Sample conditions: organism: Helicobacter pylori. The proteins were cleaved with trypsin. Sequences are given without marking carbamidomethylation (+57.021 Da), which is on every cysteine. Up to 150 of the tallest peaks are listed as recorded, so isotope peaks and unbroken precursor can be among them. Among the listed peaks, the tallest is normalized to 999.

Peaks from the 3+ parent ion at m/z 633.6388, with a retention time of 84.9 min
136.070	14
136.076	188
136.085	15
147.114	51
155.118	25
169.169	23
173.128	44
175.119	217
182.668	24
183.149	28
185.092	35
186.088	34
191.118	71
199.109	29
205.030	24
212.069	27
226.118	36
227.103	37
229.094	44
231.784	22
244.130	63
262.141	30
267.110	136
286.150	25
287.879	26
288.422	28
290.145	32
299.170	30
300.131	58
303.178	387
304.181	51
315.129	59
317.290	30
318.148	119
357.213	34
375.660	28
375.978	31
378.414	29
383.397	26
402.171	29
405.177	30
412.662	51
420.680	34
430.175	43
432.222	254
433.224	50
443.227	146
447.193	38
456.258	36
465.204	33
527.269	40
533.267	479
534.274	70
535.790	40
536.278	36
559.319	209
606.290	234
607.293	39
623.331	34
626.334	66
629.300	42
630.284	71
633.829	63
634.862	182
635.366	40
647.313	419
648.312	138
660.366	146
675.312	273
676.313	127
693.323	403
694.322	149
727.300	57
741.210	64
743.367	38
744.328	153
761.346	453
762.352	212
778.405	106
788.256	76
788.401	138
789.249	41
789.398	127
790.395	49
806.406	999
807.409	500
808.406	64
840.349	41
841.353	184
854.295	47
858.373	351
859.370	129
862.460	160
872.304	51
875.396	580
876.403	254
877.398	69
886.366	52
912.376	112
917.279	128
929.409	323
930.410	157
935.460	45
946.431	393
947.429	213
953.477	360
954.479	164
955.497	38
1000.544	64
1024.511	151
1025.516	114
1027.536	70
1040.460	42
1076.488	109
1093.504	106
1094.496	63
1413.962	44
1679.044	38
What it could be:
1. KDQAYSLFANNNTEQR - secure
Modifications: none
Elemental formula: C80H123N25O29
Calculated mass: 1897.8919 Da
Bond coverage: 13 of 15
From protein: Lon protease (lon, P55995)
Residues: 175-190
Organism: Helicobacter pylori
Residues whose order the peaks leave open: K1-D2, Q3-A4
Fragment matches:
136.08: imm Y
175.12: y1
186.09: int. AN
226.12: b2-H2O
227.10: b2-NH3
229.09: int. NN
244.13: b2
286.15: y2-NH3
300.13: int. ANN
303.18: y2
304.18: y2 isotope
315.13: int. DQA
432.22: y3
433.22: y3 isotope
443.23: b4
465.20: y8-NH3^2
533.27: y4
534.27: y4 isotope
606.29: b5
607.29: b5 isotope
629.30: y5-H2O
630.28: y5-NH3
647.31: y5
648.31: y5 isotope
675.31: b6-H2O
676.31: b6-H2O isotope
693.32: b6
694.32: b6 isotope
744.33: y6-NH3
761.35: y6
762.35: y6 isotope
788.40: b7-H2O
789.40: b7-H2O isotope
790.40: b7-H2O 2nd isotope
806.41: b7
807.41: b7 isotope
808.41: b7 2nd isotope
858.37: y7-NH3
859.37: y7-NH3 isotope
875.40: y7
876.40: y7 isotope
929.41: y8-NH3
930.41: y8-NH3 isotope
935.46: b8-H2O
946.43: y8
947.43: y8 isotope
953.48: b8
954.48: b8 isotope
1024.51: b9
1025.52: b9 isotope
1076.49: y9-NH3
1093.50: y9